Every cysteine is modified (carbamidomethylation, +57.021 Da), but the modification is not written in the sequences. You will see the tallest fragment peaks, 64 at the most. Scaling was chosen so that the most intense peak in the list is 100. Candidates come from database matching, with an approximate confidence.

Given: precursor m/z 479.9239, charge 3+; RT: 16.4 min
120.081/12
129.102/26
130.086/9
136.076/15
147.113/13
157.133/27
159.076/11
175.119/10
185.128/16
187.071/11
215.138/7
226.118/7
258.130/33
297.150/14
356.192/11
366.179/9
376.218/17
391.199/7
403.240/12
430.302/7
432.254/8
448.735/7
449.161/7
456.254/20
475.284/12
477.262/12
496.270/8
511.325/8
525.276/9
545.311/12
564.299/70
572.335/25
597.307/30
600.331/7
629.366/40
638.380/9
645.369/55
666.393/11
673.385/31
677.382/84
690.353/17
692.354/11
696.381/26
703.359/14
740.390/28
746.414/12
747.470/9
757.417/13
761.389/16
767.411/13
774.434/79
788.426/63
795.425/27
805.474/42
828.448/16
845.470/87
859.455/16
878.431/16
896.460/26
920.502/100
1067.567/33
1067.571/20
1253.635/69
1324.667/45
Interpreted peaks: 147.113 y(1)+ +K; 376.218 y(3)+ +TQ; 477.262 y(4)+ +T; 564.299 y(5)+ +S; 677.382 y(6)+ +L; 805.474 y(7)+ +K; 403.240 y(7)++; 920.502 y(8)+ +D; 1067.571 y(9)+ +F; 1253.635 y(11)+ +GE; 1324.667 y(12)+ +A; 185.128 b(2)+ +LA; 129.102 y(1)-H2O+; 130.086 y(1)-NH3+; 157.133 a(2)+; 391.199 internal-FDK; 120.081 immonium F
Leading candidate: LAGEFDKLSTTQK, 0.99
PTMs: none
Formula: C63H104N16O22
Explained intensity: 38%
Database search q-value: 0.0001
Taxon: Chlamydomonas reinhardtii

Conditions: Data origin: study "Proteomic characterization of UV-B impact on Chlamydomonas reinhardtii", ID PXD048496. The sample originates from Chlamydomonas reinhardtii. The sample: material: cells, membrane-enriched pellet; treatment: control (UV-B blocked); time: 16 h; medium: High Salt Medium. The protease used was trypsin. The instrument in this experiment was Q Exactive HF.